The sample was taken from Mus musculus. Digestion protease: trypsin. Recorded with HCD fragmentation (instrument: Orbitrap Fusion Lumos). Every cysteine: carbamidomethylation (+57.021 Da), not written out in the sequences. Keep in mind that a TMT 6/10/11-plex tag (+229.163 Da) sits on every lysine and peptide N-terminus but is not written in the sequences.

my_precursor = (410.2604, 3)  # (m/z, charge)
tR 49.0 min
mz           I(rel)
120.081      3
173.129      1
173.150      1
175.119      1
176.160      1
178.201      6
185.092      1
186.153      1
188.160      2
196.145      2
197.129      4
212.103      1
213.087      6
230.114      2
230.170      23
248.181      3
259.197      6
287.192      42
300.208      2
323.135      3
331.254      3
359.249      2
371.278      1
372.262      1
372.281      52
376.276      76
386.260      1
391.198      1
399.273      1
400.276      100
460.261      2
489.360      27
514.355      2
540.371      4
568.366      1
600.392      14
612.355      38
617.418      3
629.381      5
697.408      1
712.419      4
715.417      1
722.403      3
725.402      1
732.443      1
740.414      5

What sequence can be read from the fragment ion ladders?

The neutral mass calculated from the precursor m/z 410.2604 and charge 3+ is 1227.759 Da.

y ladder, starting at 19.018 for water plus a proton, read from the C-terminus:
y1 376.276: +357.258 = K(+229.16)
y2 489.360: +113.084 = L/I
y3 617.418: +128.058 = Q
y4 732.443: +115.025 = D
From the end of the y ladder to the whole peptide (MH+): 496.32 = a stretch of undetermined residues

With a proton (1.007) as the starting point, the b ladder from the N-terminus reads:
b1 287.192: +286.185 = G with the terminal +229.16
b2 400.276: +113.084 = L/I
b4 612.355: +212.079 = a gap that could be D + P
b5 740.414: +128.059 = Q
From the last b ion up to MH+ less water: 470.34 = a gap that could be K(+229.16) + L/I

From b 400.276, y 732.443 and the neutral mass: 97.05 = P

The matched sequence, GLPDQLK, has a theoretical mass of 1227.759 Da. The mass differences alone cannot distinguish L from I.

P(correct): 99%
Explained peaks: 185.092 [int(PD-CO)] | 213.087 [int(PD)] | 230.170 [whole tag] | 259.197 [a1] | 287.192 [b1] | 359.249 [y1-NH3] | 372.281 [a2] | 376.276 [y1] | 400.276 [b2] | 489.360 [y2] | 600.392 [y3-NH3] | 612.355 [b4] | 617.418 [y3] | 712.419 [a5] | 715.417 [y4-NH3] | 722.403 [b5-H2O] | 732.443 [y4] | 740.414 [b5]